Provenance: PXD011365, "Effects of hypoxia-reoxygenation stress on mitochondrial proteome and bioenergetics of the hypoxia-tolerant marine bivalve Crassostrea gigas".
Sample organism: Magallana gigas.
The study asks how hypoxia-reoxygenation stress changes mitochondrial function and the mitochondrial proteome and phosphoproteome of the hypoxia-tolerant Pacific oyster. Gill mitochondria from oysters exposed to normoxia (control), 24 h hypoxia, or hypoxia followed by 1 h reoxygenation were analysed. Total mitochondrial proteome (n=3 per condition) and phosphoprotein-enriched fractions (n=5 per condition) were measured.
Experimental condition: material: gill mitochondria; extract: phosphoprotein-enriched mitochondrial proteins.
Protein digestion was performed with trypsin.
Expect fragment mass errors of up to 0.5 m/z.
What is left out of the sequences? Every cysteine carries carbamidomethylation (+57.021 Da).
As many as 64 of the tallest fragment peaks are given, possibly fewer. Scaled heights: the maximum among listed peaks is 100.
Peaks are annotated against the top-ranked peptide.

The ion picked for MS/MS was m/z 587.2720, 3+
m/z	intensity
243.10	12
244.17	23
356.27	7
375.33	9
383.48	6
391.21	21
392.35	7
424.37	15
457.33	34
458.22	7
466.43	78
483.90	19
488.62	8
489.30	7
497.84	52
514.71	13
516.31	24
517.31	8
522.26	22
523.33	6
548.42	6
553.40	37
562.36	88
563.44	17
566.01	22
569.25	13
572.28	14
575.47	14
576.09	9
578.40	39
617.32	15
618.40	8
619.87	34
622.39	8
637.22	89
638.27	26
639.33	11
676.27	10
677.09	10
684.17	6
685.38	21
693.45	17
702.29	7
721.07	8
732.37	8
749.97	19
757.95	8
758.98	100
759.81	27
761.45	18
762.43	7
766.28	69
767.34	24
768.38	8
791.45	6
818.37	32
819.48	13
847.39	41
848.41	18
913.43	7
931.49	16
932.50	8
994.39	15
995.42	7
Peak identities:
244.17: y2 +PK
391.21: y3 +M(ox)
522.26: y4 +M
637.22: y5 +D
766.28: y6 +E
913.43: y7 +F
457.33: y7^2
514.71: y8^2 +D
572.28: y9^2 +D
516.31: b4
617.32: b5 +T
732.37: b6 +D
847.39: b7 +D
424.37: b7^2
994.39: b8 +F
497.84: b8^2
562.36: b9^2 +E
619.87: b10^2 +D
685.38: b11^2 +M
758.98: b12^2 +M(ox)
553.40: b9-H2O^2
676.27: b11-H2O^2
749.97: b12-H2O^2
375.33: a3
392.35: y3+i
517.31: b4+i
523.33: y4+i
618.40: b5+i
638.27: y5+i
767.34: y6+i
848.41: b7+i
995.42: b8+i
ID: RVFITDDFEDMM(ox)PK, probability 75% or RVFITDDFEDM(ox)MPK, probability 20%
The peaks do not settle the modification site.
Measured neutral mass: 1758.794 Da